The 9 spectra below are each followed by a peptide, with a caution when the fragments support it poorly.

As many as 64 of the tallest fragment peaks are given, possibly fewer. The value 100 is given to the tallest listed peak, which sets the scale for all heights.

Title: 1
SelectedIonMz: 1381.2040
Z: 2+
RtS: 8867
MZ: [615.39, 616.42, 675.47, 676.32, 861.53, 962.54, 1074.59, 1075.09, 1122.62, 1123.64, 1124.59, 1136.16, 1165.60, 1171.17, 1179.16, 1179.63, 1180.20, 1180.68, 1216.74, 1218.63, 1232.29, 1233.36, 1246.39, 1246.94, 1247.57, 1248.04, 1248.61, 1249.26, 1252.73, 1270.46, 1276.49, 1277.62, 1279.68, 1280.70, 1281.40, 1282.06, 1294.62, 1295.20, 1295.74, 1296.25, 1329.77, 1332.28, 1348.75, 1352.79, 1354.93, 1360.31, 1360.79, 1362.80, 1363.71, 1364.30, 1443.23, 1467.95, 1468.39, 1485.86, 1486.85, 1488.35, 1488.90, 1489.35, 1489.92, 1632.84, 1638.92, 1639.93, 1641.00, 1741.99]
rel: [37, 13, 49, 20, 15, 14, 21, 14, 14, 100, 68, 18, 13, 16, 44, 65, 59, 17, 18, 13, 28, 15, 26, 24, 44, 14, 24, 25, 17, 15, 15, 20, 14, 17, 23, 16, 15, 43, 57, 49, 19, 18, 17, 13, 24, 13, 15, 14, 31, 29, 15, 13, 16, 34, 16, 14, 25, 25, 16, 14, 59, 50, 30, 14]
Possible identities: unassigned
Measured neutral mass: 2760.393 Da

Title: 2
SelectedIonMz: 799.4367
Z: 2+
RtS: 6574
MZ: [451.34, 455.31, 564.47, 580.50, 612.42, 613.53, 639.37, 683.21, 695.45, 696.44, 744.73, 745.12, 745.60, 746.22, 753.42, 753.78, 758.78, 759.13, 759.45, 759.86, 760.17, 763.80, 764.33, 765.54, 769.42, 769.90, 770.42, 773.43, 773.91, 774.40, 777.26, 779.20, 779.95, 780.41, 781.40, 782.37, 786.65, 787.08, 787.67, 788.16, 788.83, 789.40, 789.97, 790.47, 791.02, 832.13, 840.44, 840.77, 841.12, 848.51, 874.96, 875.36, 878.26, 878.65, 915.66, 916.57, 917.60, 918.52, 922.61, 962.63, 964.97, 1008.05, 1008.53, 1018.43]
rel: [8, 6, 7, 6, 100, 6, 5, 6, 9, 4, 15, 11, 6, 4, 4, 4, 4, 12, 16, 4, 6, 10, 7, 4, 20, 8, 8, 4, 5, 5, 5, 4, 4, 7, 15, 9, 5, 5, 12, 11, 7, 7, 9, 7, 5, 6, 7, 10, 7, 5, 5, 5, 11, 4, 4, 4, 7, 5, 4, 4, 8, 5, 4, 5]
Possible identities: none found
Measured neutral mass: 1596.859 Da

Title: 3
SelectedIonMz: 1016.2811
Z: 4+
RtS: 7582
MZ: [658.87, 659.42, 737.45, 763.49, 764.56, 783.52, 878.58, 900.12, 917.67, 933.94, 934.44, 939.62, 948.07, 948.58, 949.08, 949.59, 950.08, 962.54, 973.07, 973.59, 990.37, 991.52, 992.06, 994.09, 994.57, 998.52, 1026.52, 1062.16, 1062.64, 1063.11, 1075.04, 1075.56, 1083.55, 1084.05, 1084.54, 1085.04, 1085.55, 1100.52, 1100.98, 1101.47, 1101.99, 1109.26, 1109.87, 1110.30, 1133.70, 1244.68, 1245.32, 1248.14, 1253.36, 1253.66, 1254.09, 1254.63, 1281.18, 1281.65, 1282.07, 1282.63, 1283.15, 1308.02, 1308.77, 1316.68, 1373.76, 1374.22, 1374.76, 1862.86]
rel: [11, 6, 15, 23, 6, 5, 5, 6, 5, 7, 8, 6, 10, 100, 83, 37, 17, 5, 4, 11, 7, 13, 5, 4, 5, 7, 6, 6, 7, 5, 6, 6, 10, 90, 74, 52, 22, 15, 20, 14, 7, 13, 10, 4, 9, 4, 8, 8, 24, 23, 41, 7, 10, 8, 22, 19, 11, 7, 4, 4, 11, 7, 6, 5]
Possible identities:
  [iTRAQ8plex]-GEMDK[iTRAQ8plex]FPTFNFEDPK[iTRAQ8plex]FEVLDK[iTRAQ8plex]PQS (confidence 90%)
Precursor mass error: -14.2 ppm | Source protein: ATP synthase peripheral stalk subunit F6, mitochondrial (Atp5pf, P21571) | Protein positions: 85-108 | Measured neutral mass: 4061.095 Da
Peak labels: y4 (763.49) | y5 (878.58) | y6 (991.52) | y10^2 (900.12) | y18^2 (1373.76) | y20^3 (1109.26) | b4 (737.45) | b6 (1316.68) | b6^2 (658.87) | b12^2 (1026.52) | b13^2 (1084.05) | b20^3 (1100.98) | y6-H2O (973.59) | b13-H2O^2 (1075.04) | y11^2 or b16^3 (948.58) | y4 isotope (764.56)

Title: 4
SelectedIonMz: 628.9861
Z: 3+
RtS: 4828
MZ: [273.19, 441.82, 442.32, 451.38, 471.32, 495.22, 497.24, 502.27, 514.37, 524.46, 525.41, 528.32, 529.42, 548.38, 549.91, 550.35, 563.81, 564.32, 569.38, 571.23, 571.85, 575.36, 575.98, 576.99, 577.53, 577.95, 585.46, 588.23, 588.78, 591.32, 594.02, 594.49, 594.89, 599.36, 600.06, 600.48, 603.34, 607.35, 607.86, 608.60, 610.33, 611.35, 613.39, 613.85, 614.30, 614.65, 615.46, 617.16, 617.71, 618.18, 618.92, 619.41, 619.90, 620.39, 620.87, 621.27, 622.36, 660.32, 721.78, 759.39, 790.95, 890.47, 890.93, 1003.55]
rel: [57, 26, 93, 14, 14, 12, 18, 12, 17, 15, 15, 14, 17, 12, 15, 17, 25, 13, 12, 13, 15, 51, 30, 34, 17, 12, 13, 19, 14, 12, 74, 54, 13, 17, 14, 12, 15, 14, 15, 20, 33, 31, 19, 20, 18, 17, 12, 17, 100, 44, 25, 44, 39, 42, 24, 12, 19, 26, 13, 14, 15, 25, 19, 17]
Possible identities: unidentified
Measured neutral mass: 1883.936 Da

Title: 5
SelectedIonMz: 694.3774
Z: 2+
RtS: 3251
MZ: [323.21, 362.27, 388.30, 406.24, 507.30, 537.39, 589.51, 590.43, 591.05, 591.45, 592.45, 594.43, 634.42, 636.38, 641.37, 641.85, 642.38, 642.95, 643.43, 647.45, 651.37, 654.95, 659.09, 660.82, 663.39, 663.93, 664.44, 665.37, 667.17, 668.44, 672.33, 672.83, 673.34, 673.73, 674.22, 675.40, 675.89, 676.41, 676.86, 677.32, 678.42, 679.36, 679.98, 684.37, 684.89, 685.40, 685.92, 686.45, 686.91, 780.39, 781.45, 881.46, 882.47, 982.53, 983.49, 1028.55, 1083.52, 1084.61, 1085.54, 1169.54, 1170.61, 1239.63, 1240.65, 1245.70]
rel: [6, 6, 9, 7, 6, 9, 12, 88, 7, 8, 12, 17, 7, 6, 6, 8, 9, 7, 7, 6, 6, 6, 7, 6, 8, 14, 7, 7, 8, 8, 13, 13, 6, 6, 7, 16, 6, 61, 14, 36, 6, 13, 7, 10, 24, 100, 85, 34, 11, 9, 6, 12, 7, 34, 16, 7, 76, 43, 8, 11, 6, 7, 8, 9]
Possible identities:
  [iTRAQ8plex]-TTTGSYIANR (confidence 75%)
Measured neutral mass: 1386.740 Da
Peak labels: y5 (636.38) | y6^2 (362.27) | y7 (780.39) | y8 (881.46) | y9 (982.53) | b1 (406.24) | b2 (507.30) | b7 (1028.55) | b3-H2O (590.43) | b4-H2O (647.45) | precursor-H2O^2 (685.40) | y7 isotope (781.45) | y8 isotope (882.47) | y9 isotope (983.49)

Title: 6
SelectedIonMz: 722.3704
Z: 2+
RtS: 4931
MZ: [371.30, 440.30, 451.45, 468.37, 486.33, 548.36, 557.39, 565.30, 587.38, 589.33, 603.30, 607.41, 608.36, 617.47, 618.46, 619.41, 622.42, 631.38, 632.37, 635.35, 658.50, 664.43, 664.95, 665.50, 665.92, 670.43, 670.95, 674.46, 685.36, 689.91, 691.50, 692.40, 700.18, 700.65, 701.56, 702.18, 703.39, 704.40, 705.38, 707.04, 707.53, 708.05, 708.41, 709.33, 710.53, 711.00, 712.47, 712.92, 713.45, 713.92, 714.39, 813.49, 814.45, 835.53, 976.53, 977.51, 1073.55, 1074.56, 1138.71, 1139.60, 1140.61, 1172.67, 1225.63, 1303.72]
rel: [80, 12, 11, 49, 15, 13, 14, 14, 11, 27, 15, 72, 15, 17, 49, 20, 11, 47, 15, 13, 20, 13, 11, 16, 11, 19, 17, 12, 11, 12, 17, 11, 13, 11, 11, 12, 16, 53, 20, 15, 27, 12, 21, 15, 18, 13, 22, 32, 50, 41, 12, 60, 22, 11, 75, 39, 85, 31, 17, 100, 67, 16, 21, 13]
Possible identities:
  [iTRAQ8plex]-YYPTEDVPR (confidence 65%)
Measured neutral mass: 1442.726 Da
Peak labels: y3 (371.30) | y4 (486.33) | y7 (813.49) | y8 (976.53) | b1 (468.37) | b2 (631.38) | b6 (1073.55) | b7 (1172.67) | a1 (440.30) | a2 (603.30) | precursor-H2O^2 (713.45) | b2 isotope (632.37) | y7 isotope (814.45) | y8 isotope (977.51) | b6 isotope (1074.56)

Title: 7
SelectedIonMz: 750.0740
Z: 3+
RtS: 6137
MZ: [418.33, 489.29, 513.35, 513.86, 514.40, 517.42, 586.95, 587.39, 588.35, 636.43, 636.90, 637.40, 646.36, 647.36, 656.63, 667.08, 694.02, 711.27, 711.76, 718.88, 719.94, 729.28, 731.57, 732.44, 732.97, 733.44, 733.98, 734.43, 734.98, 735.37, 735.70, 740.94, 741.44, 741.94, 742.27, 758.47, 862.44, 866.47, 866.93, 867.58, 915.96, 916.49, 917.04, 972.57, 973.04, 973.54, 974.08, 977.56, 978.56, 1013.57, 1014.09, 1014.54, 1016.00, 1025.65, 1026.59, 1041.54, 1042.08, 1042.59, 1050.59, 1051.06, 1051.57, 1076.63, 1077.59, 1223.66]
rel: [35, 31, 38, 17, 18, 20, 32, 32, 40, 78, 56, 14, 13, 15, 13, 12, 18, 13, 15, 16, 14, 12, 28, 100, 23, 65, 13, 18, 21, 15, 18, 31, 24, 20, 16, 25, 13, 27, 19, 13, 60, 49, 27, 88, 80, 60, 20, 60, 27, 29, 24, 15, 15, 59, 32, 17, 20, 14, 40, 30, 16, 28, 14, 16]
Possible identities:
  [iTRAQ8plex]-LVTDEDVFPTK[iTRAQ8plex]YGR (confidence 90%)
Precursor mass error: -15.9 ppm | Source protein: MOB kinase activator 2 (Mob2, A0ABK0LBN8) | Protein positions: 168-181 | Measured neutral mass: 2247.200 Da
Peak labels: y6 (1025.65) | y6^2 (513.35) | y7^2 (586.95) | y8^2 (636.43) | y9^2 (694.02) | y10^2 (758.47) | y12^2 (866.47) | y13^2 (915.96) | b1 (418.33) | b2 (517.42) | b5 (862.44) | b6 (977.56) | b7 (1076.63) | b8 (1223.66) | b10^2 (711.76) | a2 or b6^2 (489.29) | b6 isotope (978.56) | y6 isotope (1026.59) | b7 isotope (1077.59)

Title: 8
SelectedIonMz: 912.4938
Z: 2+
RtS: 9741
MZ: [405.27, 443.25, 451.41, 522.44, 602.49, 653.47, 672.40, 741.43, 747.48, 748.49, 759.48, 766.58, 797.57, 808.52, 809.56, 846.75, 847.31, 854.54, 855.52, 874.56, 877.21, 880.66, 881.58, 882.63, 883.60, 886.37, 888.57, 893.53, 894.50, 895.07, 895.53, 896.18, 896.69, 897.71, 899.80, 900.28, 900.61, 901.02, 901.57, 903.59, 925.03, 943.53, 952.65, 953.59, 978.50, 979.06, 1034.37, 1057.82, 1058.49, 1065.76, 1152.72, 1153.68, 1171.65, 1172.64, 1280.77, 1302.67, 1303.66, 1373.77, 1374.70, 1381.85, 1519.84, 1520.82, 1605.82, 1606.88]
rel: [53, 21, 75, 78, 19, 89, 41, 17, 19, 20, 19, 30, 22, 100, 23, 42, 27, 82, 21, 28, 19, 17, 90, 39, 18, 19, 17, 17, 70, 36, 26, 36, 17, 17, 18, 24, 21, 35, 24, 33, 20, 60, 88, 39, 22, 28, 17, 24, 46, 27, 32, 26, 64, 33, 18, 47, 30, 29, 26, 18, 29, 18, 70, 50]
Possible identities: unidentified
Measured neutral mass: 1822.973 Da

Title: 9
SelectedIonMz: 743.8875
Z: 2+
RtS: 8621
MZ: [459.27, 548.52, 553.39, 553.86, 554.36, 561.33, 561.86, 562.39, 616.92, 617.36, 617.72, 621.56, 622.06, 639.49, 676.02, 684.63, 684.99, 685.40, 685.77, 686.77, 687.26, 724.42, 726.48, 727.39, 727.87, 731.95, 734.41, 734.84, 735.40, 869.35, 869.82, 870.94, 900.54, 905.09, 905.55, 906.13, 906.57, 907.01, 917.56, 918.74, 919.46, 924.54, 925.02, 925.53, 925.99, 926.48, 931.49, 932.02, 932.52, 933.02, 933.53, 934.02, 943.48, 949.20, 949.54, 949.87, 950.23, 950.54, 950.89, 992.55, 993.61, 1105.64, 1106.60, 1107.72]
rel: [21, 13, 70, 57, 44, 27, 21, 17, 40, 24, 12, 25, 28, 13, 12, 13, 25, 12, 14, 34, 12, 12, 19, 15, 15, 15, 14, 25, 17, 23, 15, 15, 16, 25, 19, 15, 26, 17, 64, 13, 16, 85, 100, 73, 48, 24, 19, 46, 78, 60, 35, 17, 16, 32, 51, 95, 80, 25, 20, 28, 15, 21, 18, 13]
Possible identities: not identified
Measured neutral mass: 1485.760 Da

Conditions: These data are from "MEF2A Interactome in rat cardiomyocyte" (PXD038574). Sample from Rattus norvegicus. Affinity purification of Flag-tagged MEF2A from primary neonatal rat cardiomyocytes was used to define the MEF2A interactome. Anti-Flag magnetic bead IP, acidic elution, trypsin digestion, iTRAQ 6-plex labelling, pooled, C18 desalting and high-pH reversed-phase fractionation; nano-LC C18 on Orbitrap Fusion with SPS-MS3 quantification. Experimental condition: strain: Sprague Dawley; material: primary neonatal cardiomyocytes; treatment: anti-Flag immunoprecipitation; medium: DMEM/F12 with 10% fetal bovine serum; mixed conditions: 3 Flag-MEF2A transfected and 3 non-transfected control IPs. For digestion, trypsin was used. The spectra come from Orbitrap Fusion, and fragmentation was by CID. The fragment scans are low resolution (about ±0.5 m/z).